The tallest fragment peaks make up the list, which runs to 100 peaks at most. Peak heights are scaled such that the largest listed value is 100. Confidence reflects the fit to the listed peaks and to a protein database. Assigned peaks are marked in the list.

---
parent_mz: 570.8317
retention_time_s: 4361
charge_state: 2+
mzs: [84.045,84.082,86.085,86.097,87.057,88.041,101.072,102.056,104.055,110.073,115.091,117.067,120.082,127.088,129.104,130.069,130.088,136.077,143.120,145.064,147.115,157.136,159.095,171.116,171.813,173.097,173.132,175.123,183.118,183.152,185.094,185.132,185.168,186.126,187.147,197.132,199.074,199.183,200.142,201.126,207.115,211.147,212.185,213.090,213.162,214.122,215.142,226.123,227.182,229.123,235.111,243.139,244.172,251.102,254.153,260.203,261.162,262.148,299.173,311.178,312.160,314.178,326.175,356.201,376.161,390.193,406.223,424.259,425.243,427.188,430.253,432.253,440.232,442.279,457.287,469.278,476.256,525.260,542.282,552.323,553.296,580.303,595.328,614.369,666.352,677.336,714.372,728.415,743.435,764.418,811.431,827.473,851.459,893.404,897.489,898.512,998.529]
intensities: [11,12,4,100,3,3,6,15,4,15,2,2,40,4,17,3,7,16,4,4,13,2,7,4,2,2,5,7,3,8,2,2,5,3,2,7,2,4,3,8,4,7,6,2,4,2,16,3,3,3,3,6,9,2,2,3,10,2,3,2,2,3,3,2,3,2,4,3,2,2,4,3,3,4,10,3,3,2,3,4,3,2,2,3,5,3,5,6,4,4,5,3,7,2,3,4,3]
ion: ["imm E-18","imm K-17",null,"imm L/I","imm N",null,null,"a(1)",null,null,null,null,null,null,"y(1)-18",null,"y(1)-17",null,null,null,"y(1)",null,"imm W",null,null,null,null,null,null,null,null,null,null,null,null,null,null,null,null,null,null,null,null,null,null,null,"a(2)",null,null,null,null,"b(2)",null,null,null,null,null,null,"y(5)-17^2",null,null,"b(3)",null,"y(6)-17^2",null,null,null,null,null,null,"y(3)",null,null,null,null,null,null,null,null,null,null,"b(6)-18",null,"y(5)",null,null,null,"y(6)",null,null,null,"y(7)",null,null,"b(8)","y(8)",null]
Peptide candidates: {"EIAVNALWPK": "85%", "something unlisted": "15%"}
Modifications: none
Elemental formula: C54H85N13O14
Precursor mass error: +13.1 ppm
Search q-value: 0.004
Taxon: Homo sapiens

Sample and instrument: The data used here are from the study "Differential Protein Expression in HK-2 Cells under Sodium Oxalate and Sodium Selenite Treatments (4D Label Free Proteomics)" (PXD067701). The sample was taken from Homo sapiens. Experimental condition: strain: HK-2; material: cells. Cleaved with trypsin. Instrument: Q Exactive, HCD.